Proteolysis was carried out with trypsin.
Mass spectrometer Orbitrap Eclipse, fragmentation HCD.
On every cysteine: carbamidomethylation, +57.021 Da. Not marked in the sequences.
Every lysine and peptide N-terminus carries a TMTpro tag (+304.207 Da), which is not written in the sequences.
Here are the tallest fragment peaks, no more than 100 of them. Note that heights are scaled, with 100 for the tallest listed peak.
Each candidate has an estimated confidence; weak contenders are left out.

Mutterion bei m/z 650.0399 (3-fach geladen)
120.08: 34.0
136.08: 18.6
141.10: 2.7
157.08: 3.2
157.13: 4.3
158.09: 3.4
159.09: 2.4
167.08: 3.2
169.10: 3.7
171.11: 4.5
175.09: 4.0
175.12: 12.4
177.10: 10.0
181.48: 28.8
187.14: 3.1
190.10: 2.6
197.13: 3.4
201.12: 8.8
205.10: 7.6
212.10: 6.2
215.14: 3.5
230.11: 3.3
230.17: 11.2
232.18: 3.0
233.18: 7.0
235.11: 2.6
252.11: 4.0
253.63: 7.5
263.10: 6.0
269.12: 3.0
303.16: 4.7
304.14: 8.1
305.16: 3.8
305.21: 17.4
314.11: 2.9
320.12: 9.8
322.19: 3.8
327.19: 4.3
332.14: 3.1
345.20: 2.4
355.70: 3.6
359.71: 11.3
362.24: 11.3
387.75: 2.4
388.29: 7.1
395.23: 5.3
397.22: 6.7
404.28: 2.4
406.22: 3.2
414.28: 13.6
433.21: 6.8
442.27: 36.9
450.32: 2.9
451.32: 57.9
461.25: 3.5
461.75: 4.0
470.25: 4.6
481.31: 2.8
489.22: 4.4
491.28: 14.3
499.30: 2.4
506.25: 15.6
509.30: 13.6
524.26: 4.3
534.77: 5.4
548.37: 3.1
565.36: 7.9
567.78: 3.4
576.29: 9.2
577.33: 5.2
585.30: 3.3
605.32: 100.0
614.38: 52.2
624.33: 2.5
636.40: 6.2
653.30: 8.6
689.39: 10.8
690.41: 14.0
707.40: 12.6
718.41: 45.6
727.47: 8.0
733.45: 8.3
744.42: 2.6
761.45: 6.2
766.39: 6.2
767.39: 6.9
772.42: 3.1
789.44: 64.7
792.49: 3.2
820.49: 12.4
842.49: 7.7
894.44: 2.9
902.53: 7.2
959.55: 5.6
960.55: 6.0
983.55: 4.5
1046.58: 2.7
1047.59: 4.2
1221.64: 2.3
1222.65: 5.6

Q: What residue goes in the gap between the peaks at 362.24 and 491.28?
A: The observed gap, 129.04, agrees with the residue mass of glutamate (E), 129.04.

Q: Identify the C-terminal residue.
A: Lysine [K].

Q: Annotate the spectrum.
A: y1 = 451.32, y2 = 614.38, y3 = 727.47, y4 = 842.49, y6 = 1046.58, b1 = 362.24, b2 = 491.28, b3 = 605.32, b4 = 718.41, b5 = 789.44, b6 = 902.53, b7 = 959.55, b9 = 1221.64, b5-17 = 772.42, a3 = 577.33, a4 = 690.41, a5 = 761.45, int. IG = 171.11, int. GF-28 = 177.10, int. GF = 205.10, int. FD-28 = 235.11, int. FD = 263.10, int. GFD = 320.12, int. IGFD = 433.21, immonium F = 120.08, immonium Y = 136.08, intact tag = 305.21, b7 iso1 = 960.55

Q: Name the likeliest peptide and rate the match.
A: GENLAIGFDIYK
Confidence: 99%
Likely co-fragmented peptide: GFPTIYFSPANK (3+, m/z 650.70): b2 = 509.30, y2 = 565.36, y3 = 636.40, b4 = 707.40, y4 = 733.45, b5 = 820.49, b6 = 983.55